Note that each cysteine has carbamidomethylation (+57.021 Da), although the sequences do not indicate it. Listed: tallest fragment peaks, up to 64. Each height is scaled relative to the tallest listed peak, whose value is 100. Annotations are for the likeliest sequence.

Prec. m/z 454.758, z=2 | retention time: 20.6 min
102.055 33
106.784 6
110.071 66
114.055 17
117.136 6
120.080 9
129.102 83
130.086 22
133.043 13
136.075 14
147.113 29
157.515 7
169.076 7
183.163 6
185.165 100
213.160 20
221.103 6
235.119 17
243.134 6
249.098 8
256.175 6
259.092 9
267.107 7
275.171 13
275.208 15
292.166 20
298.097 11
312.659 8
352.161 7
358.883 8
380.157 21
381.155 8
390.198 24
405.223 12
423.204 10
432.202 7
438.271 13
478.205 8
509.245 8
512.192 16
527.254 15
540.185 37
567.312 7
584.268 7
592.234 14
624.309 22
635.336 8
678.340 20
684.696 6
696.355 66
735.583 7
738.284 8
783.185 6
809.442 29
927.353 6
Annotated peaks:
- Imm-E, 102.055
- y1-H2O, 129.102
- y1-NH3, 130.086
- Imm-Y, 136.075
- y1, 147.113
- a2, 185.165
- b2, 213.160
- y2, 275.208
- y6++, 405.223
- y3, 438.271
- y4, 567.312
- y5-H2O, 678.340
- y5, 696.355
- y6, 809.442
Sequences that fit:
1. VIEEYKK [confident]
Mods: none | Elemental formula: C42H69N9O13 | Monoisotopic mass: 907.5015 Da | Bond coverage: 6 of 6 | Protein: WD domain containing protein (EHI_103410, A0A8U0WQ03) | Position in protein: 537-543 | Taxon: Entamoeba histolytica | Measured neutral mass: 907.501 Da | Residues the ladder does not order: none

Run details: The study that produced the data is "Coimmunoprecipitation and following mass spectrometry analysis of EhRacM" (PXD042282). Sample species: Entamoeba histolytica HM-1:IMSS. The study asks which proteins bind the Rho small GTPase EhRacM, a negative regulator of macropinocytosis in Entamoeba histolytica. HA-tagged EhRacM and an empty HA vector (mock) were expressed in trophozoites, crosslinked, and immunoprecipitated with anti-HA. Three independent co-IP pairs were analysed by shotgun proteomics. DSP crosslinking, anti-HA agarose immunoprecipitation, HA-peptide elution; SP3 cleanup, reduction/alkylation, on-bead trypsin digestion; nanoLC C18 reverse-phase, Orbitrap Fusion Lumos DDA with HCD; Mascot/Scaffold search. The sample: strain: HM-1:IMSS; material: trophozoites; genotype: HA-EhRacM overexpression; treatment: DSP crosslinking; medium: BIS medium; extract: anti-HA co-immunoprecipitation eluate. Enzyme: trypsin. MS used: Orbitrap Fusion Lumos.